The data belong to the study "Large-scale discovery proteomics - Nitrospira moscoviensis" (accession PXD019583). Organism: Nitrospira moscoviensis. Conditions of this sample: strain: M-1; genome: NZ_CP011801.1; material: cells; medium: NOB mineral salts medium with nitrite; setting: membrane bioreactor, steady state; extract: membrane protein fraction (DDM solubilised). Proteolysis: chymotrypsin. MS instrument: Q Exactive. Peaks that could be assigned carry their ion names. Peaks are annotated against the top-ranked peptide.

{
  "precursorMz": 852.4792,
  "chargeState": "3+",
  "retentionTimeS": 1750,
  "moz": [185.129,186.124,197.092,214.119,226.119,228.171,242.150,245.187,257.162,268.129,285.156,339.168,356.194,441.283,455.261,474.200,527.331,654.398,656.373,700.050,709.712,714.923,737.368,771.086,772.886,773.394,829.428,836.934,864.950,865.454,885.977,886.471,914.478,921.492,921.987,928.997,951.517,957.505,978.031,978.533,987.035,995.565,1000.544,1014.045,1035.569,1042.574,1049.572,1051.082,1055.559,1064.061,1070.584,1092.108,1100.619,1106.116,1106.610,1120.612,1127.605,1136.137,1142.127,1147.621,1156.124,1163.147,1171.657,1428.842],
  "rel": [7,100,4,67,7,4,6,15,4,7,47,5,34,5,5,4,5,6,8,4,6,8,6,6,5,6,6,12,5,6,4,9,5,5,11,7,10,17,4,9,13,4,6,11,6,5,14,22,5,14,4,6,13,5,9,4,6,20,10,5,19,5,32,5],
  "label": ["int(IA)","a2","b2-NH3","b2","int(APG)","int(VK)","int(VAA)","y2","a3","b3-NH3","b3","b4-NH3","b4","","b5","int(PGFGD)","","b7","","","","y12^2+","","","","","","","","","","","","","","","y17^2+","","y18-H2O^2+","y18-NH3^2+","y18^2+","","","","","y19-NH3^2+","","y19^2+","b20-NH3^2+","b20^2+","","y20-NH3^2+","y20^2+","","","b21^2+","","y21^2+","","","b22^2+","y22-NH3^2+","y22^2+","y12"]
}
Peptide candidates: {"NVAAVKAPGFGDRRKAMLEDIAIL": 0.90}
Mods: none; Elemental formula: C113H191N33O32S; Share of listed intensity explained: 70%; Cleavages seen: 10 of 23; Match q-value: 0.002; Protein match: Chaperonin GroEL (groEL, A0A0K2G9S5); Observed mass: 2554.416 Da; Order taken from the database: N1-V2, P8-D12, R13-D20